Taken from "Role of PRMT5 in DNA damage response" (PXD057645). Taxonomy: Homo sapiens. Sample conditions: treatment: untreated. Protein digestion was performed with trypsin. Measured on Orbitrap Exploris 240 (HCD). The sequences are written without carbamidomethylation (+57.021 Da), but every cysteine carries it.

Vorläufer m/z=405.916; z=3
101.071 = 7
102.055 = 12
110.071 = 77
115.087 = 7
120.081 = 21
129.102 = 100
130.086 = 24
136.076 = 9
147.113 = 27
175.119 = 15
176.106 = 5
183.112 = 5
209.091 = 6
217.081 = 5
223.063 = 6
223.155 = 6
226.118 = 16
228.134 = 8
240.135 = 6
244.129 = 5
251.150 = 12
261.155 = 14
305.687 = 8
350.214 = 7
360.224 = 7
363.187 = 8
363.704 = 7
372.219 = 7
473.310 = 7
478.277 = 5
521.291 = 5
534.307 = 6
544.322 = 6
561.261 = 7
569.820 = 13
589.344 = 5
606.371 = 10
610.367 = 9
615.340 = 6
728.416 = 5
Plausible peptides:
* KGAVLHHLVNK (prob. 99%)
Mods: none | Calculated mass: 1214.7248 Da | Backbone bonds with an ion: 6 of 10 | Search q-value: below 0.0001 | Taxon: Homo sapiens | Precursor neutral mass: 1214.726 Da
Fragment ions:
mz,ion
110.071,imm. H
120.081,b3-H2O++
129.102,y1-H2O+
130.086,y1-NH3+
147.113,y1+
223.155,int. LH-CO
228.134,int. GAV
240.135,b3-NH3+
244.129,y2-NH3+
251.150,int. LH
261.155,y2+
305.687,y5++
360.224,y3+
363.704,b7-NH3++
372.219,b7++
473.310,y4+
544.322,y10++
589.344,b6-NH3+
606.371,b6+
610.367,y5+